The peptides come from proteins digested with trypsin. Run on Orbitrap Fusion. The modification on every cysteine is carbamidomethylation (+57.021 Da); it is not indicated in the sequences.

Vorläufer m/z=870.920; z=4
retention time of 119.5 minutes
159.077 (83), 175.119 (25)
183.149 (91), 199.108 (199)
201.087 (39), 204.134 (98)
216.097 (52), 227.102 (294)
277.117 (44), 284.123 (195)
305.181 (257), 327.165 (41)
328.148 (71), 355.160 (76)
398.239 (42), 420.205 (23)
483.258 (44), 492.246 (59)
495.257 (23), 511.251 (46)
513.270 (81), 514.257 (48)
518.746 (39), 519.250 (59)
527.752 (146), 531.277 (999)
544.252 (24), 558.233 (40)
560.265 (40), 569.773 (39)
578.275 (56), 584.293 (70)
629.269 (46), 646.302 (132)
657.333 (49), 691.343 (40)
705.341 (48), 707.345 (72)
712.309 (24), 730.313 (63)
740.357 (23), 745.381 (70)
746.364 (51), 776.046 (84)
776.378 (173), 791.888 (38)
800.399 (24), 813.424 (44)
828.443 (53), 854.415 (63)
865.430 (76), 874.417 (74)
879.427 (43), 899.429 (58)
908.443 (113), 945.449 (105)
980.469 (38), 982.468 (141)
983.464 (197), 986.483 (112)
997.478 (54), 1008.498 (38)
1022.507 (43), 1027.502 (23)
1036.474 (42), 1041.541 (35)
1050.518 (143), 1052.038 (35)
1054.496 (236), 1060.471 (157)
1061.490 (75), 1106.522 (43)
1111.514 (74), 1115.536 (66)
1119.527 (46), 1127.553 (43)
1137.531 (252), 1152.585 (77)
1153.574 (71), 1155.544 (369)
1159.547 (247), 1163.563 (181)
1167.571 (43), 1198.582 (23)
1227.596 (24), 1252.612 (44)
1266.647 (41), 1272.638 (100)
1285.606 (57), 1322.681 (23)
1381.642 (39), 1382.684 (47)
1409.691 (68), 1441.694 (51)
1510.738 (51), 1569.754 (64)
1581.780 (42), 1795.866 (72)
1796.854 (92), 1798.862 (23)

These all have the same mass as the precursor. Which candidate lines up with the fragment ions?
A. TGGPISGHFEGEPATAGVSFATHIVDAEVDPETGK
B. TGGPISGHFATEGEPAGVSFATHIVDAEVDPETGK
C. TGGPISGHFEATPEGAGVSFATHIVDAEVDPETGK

C, namely TGGPISGHFEATPEGAGVSFATHIVDAEVDPETGK. Matched b and y ions by option: 23 for A, 26 for B and 31 for C.

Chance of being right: 99%
Ions assigned:
  159.08 b2+
  199.11 internal-TP
  201.09 internal-EA
  204.13 y2+
  216.10 b3+
  227.10 internal-PE
  277.12 internal-FE
  284.12 internal-PEG
  305.18 y3+
  328.15 internal-TPE
  355.16 internal-PEGA
  495.26 b6-H2O+
  511.25 internal-PEGAGV
  513.27 b6+
  514.26 y5-NH3+
  518.75 b11-H2O++
  527.75 b11++
  531.28 y5+
  578.28 b12++
  629.27 y6-NH3+
  646.30 y6+
  705.34 y13++
  707.35 b8+
  745.38 y7+
  776.05 y23+++
  776.38 y23+++ isotope
  854.42 b9+
  874.42 y8+
  899.43 y17-H2O++
  908.44 y17++
  945.45 y9+
  983.46 b10+
  986.48 y19++
  1050.52 y21++
  1054.50 b11+
  1060.47 y10+
  1106.52 y22-NH3++
  1127.55 a12+
  1137.53 b12-H2O+
  1155.54 b12+
  1159.55 y11+
  1163.56 y23++
  1252.61 b13+
  1272.64 y12+
  1381.64 b14+
  1409.69 y13+
  1510.74 y14+
  1581.78 y15+
  1798.86 y17-NH3+